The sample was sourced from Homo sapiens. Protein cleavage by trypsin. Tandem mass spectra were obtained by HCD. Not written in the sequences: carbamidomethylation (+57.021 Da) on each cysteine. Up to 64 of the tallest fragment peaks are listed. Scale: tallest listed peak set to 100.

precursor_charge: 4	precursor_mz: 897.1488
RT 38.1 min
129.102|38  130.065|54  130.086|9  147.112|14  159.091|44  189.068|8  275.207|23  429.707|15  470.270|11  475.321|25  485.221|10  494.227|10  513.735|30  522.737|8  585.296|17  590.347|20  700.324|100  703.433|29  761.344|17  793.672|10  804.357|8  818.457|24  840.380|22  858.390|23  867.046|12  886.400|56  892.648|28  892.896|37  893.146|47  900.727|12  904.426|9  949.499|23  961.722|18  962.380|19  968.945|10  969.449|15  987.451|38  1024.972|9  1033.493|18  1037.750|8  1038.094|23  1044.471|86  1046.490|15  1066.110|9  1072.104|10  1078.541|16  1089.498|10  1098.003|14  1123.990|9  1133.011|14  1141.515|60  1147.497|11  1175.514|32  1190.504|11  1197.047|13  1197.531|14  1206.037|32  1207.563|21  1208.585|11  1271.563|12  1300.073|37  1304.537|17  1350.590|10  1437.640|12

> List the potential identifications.
1. RLAEDDWTGMESEEENKKDDEEMDIDTVKK - near certain, 99%

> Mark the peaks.
129.102 [y1-H2O], 130.086 [y1-NH3], 147.112 [y1], 159.091 [imm(W)], 189.068 [int. GM], 275.207 [y2], 470.270 [b4], 475.321 [y4], 485.221 [b8-H2O++], 494.227 [b8++], 513.735 [b9-H2O++], 522.737 [b9++], 585.296 [b5], 590.347 [y5], 700.324 [b6], 703.433 [y6], 761.344 [y19+++], 793.672 [b20+++], 804.357 [y20+++], 818.457 [y7], 867.046 [y22+++], 886.400 [b7], 892.648 [p-H2O++++], 892.896 [p-NH3++++], 893.146 [p-NH3++++ M+1], 900.727 [y23+++], 904.426 [y15++], 949.499 [y8], 961.722 [b24+++], 968.945 [y16++], 969.449 [b8-H2O], 987.451 [b8], 1024.972 [y17-NH3++], 1033.493 [y17++], 1037.750 [b26+++], 1044.471 [b9], 1078.541 [y9], 1089.498 [y18-NH3++], 1098.003 [y18++], 1123.990 [b19-NH3++], 1133.011 [y19-NH3++], 1141.515 [y19++], 1175.514 [b10], 1197.047 [y20-H2O++], 1197.531 [y20-NH3++], 1206.037 [y20++], 1271.563 [y21++], 1300.073 [y22++], 1304.537 [b11], 1350.590 [y23++], 1437.640 [y12]

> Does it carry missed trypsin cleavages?
4 left uncut: after R1, K17, K18 and K29.

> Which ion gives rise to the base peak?
The peak at m/z 700.324 comes from b6, that is, the first 6 residues (RLAEDD), charge 1+.

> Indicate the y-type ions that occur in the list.
y1, y2, y4, y5, y6, y7, y8, y9, y12, y15, y16, y17, y18, y19, y20, y21, y22 and y23.